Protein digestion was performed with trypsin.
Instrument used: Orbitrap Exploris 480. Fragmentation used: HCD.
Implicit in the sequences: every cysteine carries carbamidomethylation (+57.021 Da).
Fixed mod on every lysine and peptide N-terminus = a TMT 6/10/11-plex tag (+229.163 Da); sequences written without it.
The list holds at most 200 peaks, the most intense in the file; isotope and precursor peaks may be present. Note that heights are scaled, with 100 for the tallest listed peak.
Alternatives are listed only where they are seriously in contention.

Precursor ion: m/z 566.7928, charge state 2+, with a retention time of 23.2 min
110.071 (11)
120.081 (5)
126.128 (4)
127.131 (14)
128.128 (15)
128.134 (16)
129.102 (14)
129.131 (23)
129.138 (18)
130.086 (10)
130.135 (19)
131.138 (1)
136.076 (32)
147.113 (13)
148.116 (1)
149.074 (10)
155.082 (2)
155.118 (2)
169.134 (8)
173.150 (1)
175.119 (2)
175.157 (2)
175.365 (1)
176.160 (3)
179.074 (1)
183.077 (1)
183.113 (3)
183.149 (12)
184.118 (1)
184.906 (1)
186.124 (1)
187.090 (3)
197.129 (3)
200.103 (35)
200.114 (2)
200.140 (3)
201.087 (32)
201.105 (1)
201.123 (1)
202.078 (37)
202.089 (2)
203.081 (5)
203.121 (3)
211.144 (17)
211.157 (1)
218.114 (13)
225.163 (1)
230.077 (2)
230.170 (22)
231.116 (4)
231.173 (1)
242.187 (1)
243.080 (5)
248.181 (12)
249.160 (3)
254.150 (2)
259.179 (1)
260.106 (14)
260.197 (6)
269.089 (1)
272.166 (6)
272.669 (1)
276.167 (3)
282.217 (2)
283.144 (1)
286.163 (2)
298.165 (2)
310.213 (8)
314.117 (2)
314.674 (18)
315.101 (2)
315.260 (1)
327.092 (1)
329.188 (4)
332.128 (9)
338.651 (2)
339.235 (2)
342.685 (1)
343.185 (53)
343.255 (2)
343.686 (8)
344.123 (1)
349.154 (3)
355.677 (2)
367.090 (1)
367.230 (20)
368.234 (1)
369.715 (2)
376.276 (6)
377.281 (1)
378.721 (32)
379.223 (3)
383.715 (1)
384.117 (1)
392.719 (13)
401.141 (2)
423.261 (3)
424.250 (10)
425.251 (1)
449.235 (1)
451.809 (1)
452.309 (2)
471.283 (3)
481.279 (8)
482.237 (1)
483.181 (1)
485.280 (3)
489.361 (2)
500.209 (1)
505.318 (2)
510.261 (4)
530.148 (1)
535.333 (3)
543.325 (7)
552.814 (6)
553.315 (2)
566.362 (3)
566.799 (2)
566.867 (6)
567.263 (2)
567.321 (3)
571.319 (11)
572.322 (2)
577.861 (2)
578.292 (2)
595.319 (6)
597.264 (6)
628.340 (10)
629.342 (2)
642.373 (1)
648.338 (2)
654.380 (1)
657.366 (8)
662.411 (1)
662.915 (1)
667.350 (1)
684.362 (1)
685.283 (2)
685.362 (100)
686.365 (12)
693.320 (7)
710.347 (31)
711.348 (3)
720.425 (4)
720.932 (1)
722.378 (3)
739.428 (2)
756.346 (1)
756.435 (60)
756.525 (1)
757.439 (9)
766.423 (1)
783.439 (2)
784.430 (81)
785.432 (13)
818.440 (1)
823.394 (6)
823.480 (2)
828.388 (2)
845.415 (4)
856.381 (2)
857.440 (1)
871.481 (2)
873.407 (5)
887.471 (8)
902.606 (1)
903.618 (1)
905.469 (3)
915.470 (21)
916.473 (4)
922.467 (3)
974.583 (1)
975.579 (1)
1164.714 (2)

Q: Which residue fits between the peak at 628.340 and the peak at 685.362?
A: Gap 57.022: glycine (G), residue mass 57.021.

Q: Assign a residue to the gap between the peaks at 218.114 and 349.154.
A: The residue mass of methionine (M) is 131.040, which matches the gap of 131.040.

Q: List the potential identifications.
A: HGFGGVMQA
Match probability: 99%

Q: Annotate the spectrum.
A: b5 at 685.362, b6 at 784.430, a6 at 756.435, b5^2 at 343.185, y2-H2O at 200.103, y2-NH3 at 201.087, reporter at 129.131, tag ion at 230.170, b7 at 915.470, b1 at 367.230, reporter at 130.135, reporter at 129.138, b4^2 at 314.674, reporter at 128.134, reporter at 128.128, internal-MQ at 260.106, reporter at 127.131, y2 at 218.114, b6^2 at 392.719, b6 isotope at 785.432, b5 isotope at 686.365, b3 at 571.319, H immonium at 110.071, b2 at 424.250, b4 at 628.340, y3-NH3 at 332.128, a6 isotope at 757.439, b5^2 isotope at 343.686, a7 at 887.471, a5 at 657.366, a3 at 543.325, F immonium at 120.081, internal-VM at 231.116, reporter at 126.128, b7 isotope at 916.473, y3 at 349.154, internal-VM-CO at 203.121, a1 at 339.235, b4 isotope at 629.342, b3 isotope at 572.322, tag ion isotope at 231.173, reporter at 131.138, b2 isotope at 425.251, b7-H2O^2 at 449.235, b6-H2O at 766.423, b1 isotope at 368.234, b5-H2O at 667.350, b6-H2O^2 at 383.715

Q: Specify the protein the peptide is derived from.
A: Large ribosomal subunit protein uL3 (rplC, A0A1Z3W7B3, Chryseobacterium indologenes), residues 125 to 133 (other genes whose proteins hold it: 1).

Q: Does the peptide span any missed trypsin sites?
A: There are none.

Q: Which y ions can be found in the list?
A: y2 and y3.